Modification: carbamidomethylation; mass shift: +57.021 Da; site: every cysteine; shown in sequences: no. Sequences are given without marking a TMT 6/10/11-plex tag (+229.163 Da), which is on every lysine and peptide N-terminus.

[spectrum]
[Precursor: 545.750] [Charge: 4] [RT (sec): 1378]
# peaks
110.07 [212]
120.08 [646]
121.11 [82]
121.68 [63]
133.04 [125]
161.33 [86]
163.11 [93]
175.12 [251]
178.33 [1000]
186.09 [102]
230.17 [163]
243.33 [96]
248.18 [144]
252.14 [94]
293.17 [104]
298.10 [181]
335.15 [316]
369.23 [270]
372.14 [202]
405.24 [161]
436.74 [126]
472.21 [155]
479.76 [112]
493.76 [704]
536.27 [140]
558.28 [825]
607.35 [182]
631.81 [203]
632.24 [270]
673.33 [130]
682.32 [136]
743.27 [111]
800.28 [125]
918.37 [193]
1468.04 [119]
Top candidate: ARGPTCNEFTGQCHCR
Match confidence: 99%
Mods: only the fixed ones | Molecular formula: C84[13C]4H139N30[15N]O28S3 | Calculated mass: 2178.9673 Da | Bonds covered: 8 of 15 | Precursor neutral mass: 2178.971 Da | Order not fixed by the main ion series: A1-C6, T10-Q12
Fragment ions: 175.12 -> y1, 335.15 -> y2, 472.21 -> y3, 632.24 -> y4, 918.37 -> y7, 436.74 -> b6++, 493.76 -> b7++, 558.28 -> b8++, 631.81 -> b9++, 743.27 -> y5-NH3, 372.14 -> y5-NH3++, 800.28 -> y6-NH3, 673.33 -> b10-H2O++, 186.09 -> GQ internal, 298.10 -> CH internal, 110.07 -> imm(H), 120.08 -> imm(F), 133.04 -> imm(C(cam)), 230.17 -> whole tag

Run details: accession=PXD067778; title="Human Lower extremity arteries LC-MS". Sample species: Homo sapiens. Recorded for this sample: material: lower extremity artery. Enzyme: trypsin. Instrument: TripleTOF 5600 (fragmentation by HCD).